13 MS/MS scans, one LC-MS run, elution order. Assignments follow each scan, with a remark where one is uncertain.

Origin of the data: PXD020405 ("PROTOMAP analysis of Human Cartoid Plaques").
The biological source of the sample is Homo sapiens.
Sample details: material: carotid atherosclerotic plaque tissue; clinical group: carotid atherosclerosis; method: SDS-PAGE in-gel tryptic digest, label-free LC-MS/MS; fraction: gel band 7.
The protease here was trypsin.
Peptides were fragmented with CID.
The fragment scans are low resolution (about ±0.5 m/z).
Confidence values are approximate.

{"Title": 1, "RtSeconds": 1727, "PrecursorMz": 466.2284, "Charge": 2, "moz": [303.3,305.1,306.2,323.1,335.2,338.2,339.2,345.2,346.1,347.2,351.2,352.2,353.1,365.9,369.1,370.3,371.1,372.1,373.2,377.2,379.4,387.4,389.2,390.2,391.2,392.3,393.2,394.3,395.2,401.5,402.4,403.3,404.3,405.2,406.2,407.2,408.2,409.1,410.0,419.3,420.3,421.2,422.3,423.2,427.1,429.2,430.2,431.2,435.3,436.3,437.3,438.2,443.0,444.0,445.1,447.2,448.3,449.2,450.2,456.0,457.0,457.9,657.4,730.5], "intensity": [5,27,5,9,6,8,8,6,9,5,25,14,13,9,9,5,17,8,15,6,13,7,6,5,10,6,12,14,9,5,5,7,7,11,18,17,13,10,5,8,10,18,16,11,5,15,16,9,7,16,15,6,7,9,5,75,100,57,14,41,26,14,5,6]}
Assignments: nothing assigned
ID: none found

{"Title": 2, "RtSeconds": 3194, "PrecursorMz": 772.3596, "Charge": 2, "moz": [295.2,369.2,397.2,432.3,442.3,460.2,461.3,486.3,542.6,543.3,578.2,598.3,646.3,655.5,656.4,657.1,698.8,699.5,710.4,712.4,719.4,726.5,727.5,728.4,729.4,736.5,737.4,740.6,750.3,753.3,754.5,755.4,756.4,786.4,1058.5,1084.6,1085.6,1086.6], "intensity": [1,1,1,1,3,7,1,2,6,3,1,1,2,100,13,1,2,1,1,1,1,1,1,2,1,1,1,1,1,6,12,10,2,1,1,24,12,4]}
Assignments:
442.3 b5-H2O
460.2 b5
461.3 b5 isotope
646.3 y14-H2O++
655.5 y14++
1084.6 y11
1085.6 y11 isotope
ID: FSPGAPGGSGS(fo)QPNQK (prob. 35%)

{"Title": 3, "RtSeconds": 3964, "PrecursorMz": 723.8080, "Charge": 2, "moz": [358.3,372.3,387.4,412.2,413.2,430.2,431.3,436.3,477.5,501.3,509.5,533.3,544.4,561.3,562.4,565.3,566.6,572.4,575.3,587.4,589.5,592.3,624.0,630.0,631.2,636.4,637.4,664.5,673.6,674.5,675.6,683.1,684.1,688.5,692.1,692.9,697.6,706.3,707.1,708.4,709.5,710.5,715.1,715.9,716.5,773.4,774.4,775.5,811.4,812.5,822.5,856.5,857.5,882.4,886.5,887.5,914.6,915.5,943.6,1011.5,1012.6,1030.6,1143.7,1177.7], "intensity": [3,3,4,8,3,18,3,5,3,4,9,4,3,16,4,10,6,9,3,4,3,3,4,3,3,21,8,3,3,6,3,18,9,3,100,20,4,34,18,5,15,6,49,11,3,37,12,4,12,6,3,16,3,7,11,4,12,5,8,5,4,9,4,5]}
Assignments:
412.2 b4-H2O
430.2 b4
431.3 b4 isotope
436.3 y3
509.5 y8++
533.3 a5
561.3 b5
562.4 b5 isotope
565.3 y4
636.4 y5
637.4 y5 isotope
715.1 parent-H2O++
773.4 y6
774.4 y6 isotope
811.4 b7
812.5 b7 isotope
882.4 b8
886.5 y7
887.5 y7 isotope
1011.5 b9
1012.6 b9 isotope
ID: (fo)-TANDMIHAENM(ox)R (prob. 75%); alternatively T(fo)ANDMIHAENM(ox)R (prob. 5%)
The peaks do not settle the modification site.

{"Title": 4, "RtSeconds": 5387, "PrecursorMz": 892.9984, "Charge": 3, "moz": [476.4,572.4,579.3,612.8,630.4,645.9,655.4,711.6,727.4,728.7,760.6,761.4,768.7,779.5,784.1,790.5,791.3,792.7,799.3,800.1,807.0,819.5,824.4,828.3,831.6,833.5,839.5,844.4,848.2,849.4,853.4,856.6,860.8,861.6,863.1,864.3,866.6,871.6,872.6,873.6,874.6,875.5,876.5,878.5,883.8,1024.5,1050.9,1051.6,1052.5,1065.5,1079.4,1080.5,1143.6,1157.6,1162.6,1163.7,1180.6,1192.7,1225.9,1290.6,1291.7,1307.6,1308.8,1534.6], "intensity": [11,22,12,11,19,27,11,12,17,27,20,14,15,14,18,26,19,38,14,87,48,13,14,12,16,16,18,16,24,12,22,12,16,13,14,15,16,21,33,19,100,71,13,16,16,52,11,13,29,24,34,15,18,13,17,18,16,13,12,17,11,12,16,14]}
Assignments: nothing assigned
ID: unassigned

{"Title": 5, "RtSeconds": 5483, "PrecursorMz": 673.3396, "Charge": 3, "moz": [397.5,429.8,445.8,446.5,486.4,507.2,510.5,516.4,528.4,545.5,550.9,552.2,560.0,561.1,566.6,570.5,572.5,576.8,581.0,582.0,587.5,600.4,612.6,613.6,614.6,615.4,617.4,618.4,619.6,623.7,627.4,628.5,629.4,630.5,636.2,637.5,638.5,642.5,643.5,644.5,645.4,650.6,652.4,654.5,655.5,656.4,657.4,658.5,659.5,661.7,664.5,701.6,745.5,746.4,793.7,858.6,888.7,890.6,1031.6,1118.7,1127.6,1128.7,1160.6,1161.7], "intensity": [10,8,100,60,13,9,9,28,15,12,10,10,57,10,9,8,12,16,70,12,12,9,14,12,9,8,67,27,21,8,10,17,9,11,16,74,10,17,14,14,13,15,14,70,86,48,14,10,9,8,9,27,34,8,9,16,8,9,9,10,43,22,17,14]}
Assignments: nothing assigned
ID: no reliable match

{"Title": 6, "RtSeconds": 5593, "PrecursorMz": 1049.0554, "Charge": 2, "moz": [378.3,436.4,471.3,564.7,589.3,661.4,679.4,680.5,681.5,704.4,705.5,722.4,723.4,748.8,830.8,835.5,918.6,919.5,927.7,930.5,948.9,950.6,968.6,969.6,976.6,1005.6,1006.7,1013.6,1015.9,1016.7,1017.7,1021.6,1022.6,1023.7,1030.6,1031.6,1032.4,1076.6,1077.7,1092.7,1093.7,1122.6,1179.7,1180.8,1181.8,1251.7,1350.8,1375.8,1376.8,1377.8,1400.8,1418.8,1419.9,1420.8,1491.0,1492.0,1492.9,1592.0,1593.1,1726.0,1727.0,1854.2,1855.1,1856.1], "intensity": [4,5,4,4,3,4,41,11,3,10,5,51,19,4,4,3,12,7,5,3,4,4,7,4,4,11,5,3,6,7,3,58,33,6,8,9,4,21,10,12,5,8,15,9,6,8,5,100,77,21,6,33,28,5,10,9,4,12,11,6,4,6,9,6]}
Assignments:
589.3 b5-H2O
661.4 y6-H2O
679.4 y6
680.5 y6 isotope
704.4 b6-H2O
722.4 b6
723.4 b6 isotope
918.6 b8
919.5 b8 isotope
1005.6 b9
1006.7 b9 isotope
1021.6 y9
1022.6 y9 isotope
1076.6 b10
1077.7 b10 isotope
1092.7 y10
1093.7 y10 isotope
1179.7 y11
1180.8 y11 isotope
1375.8 y13
1376.8 y13 isotope
1400.8 b13-H2O
1418.8 b13
1419.9 b13 isotope
1592.0 y15
1593.1 y15 isotope
1726.0 b16
1727.0 b16 isotope
ID: KTYITDPVSAPC(pam)APPLQPK (prob. 70%)

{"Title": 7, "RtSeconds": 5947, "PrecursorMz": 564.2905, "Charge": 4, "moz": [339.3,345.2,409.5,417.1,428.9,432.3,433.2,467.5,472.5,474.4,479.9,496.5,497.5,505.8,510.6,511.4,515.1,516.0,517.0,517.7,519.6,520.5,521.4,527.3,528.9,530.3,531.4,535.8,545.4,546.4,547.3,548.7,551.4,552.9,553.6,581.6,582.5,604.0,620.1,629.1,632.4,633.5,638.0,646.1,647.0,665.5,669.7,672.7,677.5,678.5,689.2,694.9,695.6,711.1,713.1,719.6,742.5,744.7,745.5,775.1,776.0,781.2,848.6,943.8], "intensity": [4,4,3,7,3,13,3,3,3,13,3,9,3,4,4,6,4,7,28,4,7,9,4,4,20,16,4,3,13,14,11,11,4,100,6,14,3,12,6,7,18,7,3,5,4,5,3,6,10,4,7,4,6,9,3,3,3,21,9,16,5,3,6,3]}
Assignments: nothing assigned
ID: not identified

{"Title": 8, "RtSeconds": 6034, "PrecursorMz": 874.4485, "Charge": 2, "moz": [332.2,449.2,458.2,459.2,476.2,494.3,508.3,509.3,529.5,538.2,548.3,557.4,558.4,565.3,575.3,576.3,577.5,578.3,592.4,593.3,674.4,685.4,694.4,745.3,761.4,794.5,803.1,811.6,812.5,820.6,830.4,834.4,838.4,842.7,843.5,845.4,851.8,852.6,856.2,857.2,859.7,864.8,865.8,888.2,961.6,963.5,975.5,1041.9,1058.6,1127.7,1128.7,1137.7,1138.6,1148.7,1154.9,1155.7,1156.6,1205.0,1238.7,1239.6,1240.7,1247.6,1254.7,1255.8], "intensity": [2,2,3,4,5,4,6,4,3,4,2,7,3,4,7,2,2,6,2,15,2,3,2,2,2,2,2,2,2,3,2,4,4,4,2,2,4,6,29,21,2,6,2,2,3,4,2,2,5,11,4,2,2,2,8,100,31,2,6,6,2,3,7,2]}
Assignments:
476.2 b5-H2O
494.3 b5
548.3 y5-NH3
575.3 b6-H2O
578.3 y11++
593.3 b6
694.4 y6
961.6 y9
1058.6 y10
1137.7 y11-H2O
1155.7 y11
1156.6 y11 isotope
1254.7 y12
1255.8 y12 isotope
ID: VSSGYVPPPVAT(fo)PFSSK (prob. 40%)

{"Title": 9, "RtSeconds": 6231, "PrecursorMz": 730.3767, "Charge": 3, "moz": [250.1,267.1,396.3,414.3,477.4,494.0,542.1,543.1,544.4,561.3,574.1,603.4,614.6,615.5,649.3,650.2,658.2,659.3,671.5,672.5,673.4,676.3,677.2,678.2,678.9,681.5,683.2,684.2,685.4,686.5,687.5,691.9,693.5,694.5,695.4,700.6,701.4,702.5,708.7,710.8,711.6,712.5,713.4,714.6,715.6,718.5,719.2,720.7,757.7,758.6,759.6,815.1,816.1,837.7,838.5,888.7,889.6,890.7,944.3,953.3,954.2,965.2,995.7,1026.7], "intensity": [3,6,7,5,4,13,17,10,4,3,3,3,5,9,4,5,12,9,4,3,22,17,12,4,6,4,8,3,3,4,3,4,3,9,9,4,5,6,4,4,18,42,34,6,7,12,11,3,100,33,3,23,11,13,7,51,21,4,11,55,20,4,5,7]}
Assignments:
267.1 b2-H2O
414.3 b3
494.0 y9++
561.3 b4
658.2 b5-H2O or y12++
676.3 b5
681.5 b12++
715.6 y6
757.7 y14++
815.1 y15++
888.7 y16++
953.3 y17++
ID: (fo)-QKEFDPTITDASLSLPSRR (prob. 75%); alternatively QK(fo)EFDPTITDASLSLPSRR (prob. 10%)
The peaks do not settle the modification site.

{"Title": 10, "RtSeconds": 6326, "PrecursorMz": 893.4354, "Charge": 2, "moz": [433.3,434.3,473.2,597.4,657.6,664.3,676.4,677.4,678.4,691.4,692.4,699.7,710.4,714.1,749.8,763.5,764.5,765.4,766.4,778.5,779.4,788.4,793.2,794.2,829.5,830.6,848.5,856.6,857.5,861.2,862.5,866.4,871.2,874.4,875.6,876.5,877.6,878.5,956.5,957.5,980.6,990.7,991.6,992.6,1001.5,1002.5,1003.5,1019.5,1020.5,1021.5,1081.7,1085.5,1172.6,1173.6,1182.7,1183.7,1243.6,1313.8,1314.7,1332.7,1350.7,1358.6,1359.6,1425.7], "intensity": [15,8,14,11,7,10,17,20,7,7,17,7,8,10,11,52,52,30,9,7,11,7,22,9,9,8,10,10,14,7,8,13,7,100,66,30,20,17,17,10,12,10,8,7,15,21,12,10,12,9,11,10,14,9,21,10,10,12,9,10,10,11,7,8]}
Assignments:
473.2 b4
597.4 y5
657.6 y12++
677.4 a6
692.4 y6-H2O
710.4 y6
714.1 y13++
778.5 a7
788.4 b7-H2O
980.6 y9
1081.7 y10
1172.6 b11-NH3
1173.6 b11-NH3 isotope
1182.7 y11
1183.7 y11 isotope
1313.8 y12
1314.7 y12 isotope
1425.7 b13
ID: (fo)-ESDIMTTNGVIHVVDK (prob. 25%); alternatively ES(fo)DIMTTNGVIHVVDK (prob. 15%)
The peaks do not settle the modification site.

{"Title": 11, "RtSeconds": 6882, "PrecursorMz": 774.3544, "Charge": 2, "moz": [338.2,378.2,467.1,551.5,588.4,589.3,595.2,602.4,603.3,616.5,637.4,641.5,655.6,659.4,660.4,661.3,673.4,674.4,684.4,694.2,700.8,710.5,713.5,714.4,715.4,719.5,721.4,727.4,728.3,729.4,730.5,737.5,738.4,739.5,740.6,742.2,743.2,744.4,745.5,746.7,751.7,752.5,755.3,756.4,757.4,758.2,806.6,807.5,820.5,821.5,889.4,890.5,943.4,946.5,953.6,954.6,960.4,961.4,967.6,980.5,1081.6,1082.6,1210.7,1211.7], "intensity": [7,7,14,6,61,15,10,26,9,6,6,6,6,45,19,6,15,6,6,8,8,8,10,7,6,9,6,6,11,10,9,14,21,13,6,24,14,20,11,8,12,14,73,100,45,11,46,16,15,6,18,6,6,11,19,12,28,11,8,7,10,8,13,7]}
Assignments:
338.2 b2
378.2 y3
467.1 b3
588.4 y5
589.3 y5 isotope
595.2 b4
659.4 y6
660.4 y6 isotope
742.2 b5
743.2 b5 isotope
806.6 y7
807.5 y7 isotope
889.4 b6
890.5 b6 isotope
943.4 b7-NH3
953.6 y8
954.6 y8 isotope
960.4 b7
961.4 b7 isotope
1081.6 y9
1082.6 y9 isotope
1210.7 y10
1211.7 y10 isotope
ID: C(pam)YEQFFAPLC(cam)AK (prob. 75%)

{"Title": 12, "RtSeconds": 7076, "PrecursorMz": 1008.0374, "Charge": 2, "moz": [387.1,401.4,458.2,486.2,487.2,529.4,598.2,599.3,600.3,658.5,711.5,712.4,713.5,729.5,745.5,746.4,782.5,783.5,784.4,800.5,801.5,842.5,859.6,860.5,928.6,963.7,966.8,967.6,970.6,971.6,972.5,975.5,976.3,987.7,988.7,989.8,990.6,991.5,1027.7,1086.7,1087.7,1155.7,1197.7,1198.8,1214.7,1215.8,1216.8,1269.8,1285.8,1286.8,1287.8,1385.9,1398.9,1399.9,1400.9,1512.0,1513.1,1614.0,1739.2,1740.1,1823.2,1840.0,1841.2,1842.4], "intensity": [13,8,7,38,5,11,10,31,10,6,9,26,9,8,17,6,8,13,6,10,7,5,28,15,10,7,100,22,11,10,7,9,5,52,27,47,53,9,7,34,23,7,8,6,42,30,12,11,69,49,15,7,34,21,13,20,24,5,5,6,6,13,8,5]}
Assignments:
387.1 b3-NH3
401.4 y3
486.2 b4-NH3
487.2 b4-NH3 isotope
529.4 y4
598.2 b5-H2O
599.3 b5-NH3
600.3 b5-NH3 isotope
658.5 y5
711.5 b6-H2O
712.4 b6-NH3
713.5 b6-NH3 isotope
729.5 b6
745.5 y6
746.4 y6 isotope
782.5 b7-H2O
783.5 b7-NH3
784.4 b7-NH3 isotope
800.5 b7
842.5 y7-NH3
859.6 y7
860.5 y7 isotope
928.6 b8
970.6 y8-NH3
987.7 y8
988.7 y8 isotope
1027.7 b9
1086.7 y9
1087.7 y9 isotope
1155.7 b10
1197.7 y10-NH3
1198.8 y10-NH3 isotope
1214.7 y10
1215.8 y10 isotope
1269.8 b11
1285.8 y11
1286.8 y11 isotope
1398.9 y12
1399.9 y12 isotope
1512.0 y13
1513.1 y13 isotope
1614.0 b14
1739.2 y15
1740.1 y15 isotope
1840.0 b16
1841.2 b16 isotope
ID: QM(ox)QVLLAQVQNSEQLLR with an M+1 precursor (prob. 95%)

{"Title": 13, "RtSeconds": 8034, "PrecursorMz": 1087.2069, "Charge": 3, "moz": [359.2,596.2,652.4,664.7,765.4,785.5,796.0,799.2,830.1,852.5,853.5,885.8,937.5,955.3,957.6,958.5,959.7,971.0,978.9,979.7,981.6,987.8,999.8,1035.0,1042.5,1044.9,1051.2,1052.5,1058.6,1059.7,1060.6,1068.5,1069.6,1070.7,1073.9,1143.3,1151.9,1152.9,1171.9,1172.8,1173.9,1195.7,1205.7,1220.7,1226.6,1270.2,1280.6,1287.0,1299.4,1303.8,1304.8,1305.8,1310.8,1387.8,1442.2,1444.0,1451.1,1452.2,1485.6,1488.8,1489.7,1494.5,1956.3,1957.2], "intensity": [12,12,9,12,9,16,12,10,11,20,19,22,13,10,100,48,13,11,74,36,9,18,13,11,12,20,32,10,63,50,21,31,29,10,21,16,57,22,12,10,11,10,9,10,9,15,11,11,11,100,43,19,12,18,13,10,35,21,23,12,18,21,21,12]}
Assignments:
359.2 y3
596.2 b10++
652.4 b11++
852.5 b7
957.6 y8
958.5 y8 isotope
978.9 y17++
1044.9 b18++
1058.6 y9
1059.7 y9 isotope
1151.9 b20++
1303.8 b11
1304.8 b11 isotope
1387.8 y12
1451.1 b25++
1488.8 y13
1494.5 b26++
ID: M(ox)QHLNPDPQLIPEQITTDITPEC(cam)LVSPR with an M+1 precursor (prob. 65%); alternatively M(ox)QHLNPDPQLIPEQ(deam)ITTDITPEC(cam)LVSPR (prob. 10%); alternatively M(ox)QHLN(deam)PDPQLIPEQITTDITPEC(cam)LVSPR (prob. 5%)